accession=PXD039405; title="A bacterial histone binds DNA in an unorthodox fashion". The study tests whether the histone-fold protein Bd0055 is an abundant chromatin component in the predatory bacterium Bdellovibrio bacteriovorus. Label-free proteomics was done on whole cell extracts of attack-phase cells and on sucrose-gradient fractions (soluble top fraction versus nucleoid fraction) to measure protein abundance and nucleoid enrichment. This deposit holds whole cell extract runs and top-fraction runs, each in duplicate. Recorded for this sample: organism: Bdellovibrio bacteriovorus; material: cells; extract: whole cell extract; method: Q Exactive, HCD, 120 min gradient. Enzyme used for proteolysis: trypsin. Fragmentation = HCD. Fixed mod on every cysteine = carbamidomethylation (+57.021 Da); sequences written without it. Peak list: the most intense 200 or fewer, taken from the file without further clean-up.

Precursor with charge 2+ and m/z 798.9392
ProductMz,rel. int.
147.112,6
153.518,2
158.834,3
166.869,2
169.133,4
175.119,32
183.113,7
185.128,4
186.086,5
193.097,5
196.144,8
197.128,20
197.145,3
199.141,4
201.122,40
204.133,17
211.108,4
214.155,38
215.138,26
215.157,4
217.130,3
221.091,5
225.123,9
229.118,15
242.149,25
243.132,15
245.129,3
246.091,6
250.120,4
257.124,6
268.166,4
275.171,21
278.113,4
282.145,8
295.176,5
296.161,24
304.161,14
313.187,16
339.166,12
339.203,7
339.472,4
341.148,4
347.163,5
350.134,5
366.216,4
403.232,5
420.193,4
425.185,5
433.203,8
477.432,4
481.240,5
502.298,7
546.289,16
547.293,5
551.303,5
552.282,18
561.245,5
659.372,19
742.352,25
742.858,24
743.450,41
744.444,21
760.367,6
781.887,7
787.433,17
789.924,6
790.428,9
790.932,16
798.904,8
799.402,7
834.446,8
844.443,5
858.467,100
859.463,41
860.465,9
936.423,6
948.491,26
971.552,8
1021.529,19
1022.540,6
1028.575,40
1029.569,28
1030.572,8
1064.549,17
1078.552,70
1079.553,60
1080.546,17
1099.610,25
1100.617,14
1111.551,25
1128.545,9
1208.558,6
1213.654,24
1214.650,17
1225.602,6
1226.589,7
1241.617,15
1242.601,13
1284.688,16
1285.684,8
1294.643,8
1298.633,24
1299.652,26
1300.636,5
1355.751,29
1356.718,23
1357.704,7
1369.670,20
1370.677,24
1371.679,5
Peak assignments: 175.119 [y1]; 403.232 [y3]; 502.298 [y4]; 858.467 [y8]; 971.552 [y9]; 1028.575 [y10]; 1099.610 [y11]; 1213.654 [y12]; 1284.688 [y13]; 242.149 [b2]; 313.187 [b3]; 225.123 [b2-NH3]; 295.176 [b3-H2O]; 296.161 [b3-NH3]; 366.216 [b4-H2O]; 481.240 [b5-NH3]; 552.282 [b6-NH3]; 1078.552 [b12-NH3]; 214.155 [a2]; 790.428 [prec-NH3(2+)]; 185.128 [int. IA]; 186.086 [int. AN]; 257.124 [int. AAN]; 215.157 [a2 13C]; 790.932 [prec-NH3(2+) 13C]; 859.463 [y8 13C]; 860.465 [y8 13C2]; 1029.569 [y10 13C]; 1030.572 [y10 13C2]; 1079.553 [b12-NH3 13C]; 1100.617 [y11 13C]; 1214.650 [y12 13C]; 1285.684 [y13 13C]
Assignment: QIAANAGLDGAIVLDR
Posterior probability: 99%
Also possible: nothing close
Mods: none
Molecular formula: C68H117N21O23
Monoisotopic mass: 1595.8631 Da
Mass error: +0.5 ppm
Intensity explained: 44%
Cleavages seen: 10 of 15
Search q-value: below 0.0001
Protein: Chaperonin GroEL (groEL, Q6MRI1)
Protein's organism: Bdellovibrio bacteriovorus
Likely also present: EVAGYGYAQIIEER, 2+, precursor 799.40. Ions: 229.118 [b2]; 304.161 [y2]; 433.203 [y3]; 546.289 [y4]; 659.372 [y5]; 787.433 [y6]; 1021.529 [y8]; 1241.617 [y10]; 1298.633 [y11]; 1369.670 [y12]